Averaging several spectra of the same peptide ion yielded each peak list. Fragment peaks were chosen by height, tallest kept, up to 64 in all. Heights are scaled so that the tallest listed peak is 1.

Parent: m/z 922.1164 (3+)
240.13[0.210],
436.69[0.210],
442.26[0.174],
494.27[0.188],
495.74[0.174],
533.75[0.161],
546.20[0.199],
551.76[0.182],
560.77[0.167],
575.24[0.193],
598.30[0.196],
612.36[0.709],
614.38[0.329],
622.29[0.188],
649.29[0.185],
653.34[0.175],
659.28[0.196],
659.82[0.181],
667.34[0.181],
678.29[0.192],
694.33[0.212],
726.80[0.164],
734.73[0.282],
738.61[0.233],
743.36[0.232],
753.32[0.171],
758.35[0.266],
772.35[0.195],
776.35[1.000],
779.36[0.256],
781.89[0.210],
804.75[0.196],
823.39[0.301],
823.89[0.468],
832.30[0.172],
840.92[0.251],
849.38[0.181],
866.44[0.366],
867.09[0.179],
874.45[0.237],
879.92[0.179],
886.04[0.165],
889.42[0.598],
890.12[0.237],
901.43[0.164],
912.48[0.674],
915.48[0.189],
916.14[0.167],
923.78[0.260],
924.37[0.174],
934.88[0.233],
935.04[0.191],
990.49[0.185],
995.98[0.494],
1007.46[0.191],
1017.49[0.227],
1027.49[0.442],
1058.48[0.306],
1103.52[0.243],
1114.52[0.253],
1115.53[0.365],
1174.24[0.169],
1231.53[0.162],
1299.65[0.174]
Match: C[Carbamidomethyl]SSTGALVLTEPVSTFSDGDQPLSAPK (confidence 0.90)
Mods: carbamidomethylation on C1
Elemental formula: C118H190N30O44S
Intensity explained: 34%
Fragment assignments:
546.20	b6-H2O
612.36	y6
622.29	y12-H2O 2+
659.28	b7-H2O
758.35	b8-H2O
776.35	b8
823.39	y16 2+
823.89	y16 2+ M+1
889.42	b9
912.48	y9
916.14	precursor-H2O 3+
990.49	b10
1027.49	y10
1114.52	y11

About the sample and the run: The biological material was derived from Zea mays. Method used for fragmentation: CID.